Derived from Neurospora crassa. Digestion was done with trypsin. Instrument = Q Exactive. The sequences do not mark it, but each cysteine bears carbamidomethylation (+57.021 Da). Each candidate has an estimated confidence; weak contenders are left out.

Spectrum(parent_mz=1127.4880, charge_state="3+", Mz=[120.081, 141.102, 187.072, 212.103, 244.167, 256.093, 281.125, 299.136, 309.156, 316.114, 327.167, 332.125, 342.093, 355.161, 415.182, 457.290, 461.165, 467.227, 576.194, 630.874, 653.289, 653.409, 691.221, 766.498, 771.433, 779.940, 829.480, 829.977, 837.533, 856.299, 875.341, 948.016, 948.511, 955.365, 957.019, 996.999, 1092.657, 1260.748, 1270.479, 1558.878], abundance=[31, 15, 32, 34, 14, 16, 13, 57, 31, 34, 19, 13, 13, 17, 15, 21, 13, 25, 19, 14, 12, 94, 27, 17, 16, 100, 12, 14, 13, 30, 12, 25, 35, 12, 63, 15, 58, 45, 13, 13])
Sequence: unidentified
Precursor neutral mass: 3379.442 Da